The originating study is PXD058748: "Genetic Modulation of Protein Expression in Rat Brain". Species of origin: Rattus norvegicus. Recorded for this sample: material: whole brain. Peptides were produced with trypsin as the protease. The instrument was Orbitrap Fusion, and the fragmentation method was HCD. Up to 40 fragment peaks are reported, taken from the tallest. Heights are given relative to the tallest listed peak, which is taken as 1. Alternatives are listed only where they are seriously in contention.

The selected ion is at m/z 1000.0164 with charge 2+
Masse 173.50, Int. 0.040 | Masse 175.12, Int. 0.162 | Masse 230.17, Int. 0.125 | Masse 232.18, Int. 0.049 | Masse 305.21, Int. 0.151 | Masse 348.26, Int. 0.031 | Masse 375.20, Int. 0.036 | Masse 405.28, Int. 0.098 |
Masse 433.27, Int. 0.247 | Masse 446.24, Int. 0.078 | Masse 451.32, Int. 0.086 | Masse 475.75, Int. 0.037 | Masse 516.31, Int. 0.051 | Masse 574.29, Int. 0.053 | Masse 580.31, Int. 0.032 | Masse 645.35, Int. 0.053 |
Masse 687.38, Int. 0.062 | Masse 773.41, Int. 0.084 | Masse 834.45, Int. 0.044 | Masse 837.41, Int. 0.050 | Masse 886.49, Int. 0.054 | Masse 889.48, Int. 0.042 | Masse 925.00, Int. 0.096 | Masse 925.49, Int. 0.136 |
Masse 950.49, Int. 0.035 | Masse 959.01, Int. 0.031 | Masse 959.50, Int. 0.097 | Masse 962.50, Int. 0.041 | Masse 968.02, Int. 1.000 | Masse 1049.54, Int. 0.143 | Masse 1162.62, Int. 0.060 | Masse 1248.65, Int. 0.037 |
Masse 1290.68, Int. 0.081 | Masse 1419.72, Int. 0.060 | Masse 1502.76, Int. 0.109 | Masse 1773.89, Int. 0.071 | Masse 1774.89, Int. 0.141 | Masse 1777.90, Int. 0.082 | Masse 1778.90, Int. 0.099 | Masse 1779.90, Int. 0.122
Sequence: [+304.2071]-QM[+15.9949]EQISQFLQAAER [99%]
Modifications: a TMTpro tag on the N-terminus and oxidation on M2
Calculated mass: 1998.0165 Da
Mass error: +0.9 ppm
Share of listed intensity explained: 69%
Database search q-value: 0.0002
From protein: Transgelin-2 (Tagln2, Q5XFX0)
Species: Rattus norvegicus
Fragment assignments:
175.12,y1
375.20,y3
446.24,y4
574.29,y5
687.38,y6
834.45,y7
962.50,y8
1049.54,y9
1162.62,y10
1290.68,y11
1419.72,y12
433.27,b1
580.31,b2
837.41,b4
950.49,b5
1502.76,y13-CH4SO
516.31,b2-CH4SO
645.35,b3-CH4SO
773.41,b4-CH4SO
886.49,b5-CH4SO
1248.65,b8-CH4SO
405.28,a1
968.02,parent-CH4SO(2+)
305.21,tag ion